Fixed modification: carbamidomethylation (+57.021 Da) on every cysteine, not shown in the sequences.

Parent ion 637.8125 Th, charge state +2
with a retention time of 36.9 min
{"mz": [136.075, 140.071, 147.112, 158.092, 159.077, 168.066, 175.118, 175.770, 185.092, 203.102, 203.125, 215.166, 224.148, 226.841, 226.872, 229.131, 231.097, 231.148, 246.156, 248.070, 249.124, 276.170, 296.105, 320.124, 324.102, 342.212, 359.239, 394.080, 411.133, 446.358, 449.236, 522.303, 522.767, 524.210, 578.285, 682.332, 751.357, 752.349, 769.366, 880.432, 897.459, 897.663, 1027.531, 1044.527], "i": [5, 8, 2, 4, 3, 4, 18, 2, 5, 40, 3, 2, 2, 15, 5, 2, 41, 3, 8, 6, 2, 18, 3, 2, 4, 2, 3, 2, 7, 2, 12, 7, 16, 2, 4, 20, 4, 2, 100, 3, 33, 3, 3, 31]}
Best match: TEFKSCYLAR (prob. 99%)
Mods: only the fixed ones
Intensity explained: 85%
Neutral mass: 1273.610 Da
Cleavage: one end was not made by the enzyme
Matched peaks: 769.366 -> y6 | 231.097 -> b2 | 203.102 -> a2 | 897.459 -> y7 | 1044.527 -> y8 | 682.332 -> y5 | 175.118 -> y1 | 276.170 -> int(FK) | 522.767 -> y8^2+ | 449.236 -> y7^2+ | 246.156 -> y2 | 522.303 -> y4 | 411.133 -> int(SCY) | 248.070 -> int(SC) | 136.075 -> imm(Y) | 158.092 -> y1-NH3 | 751.357 -> y6-H2O | 578.285 -> y9-H2O^2+ | 324.102 -> int(CY) | 880.432 -> y7-NH3 | 359.239 -> y3 | 296.105 -> int(CY-CO) | 342.212 -> y3-NH3 | 229.131 -> y2-NH3

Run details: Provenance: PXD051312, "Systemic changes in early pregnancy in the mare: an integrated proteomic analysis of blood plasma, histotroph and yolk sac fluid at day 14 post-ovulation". Source species: Equus caballus. The study examines systemic proteome changes in early equine pregnancy by comparing blood plasma from pregnant and non-pregnant Thoroughbred mares at day 14 after ovulation. Plasma results were aligned with proteomes of uterine fluid (histotroph) and conceptus yolk sac fluid from 14-day pregnant mares. Proteolysis was carried out with trypsin. MS/MS fragmentation: HCD.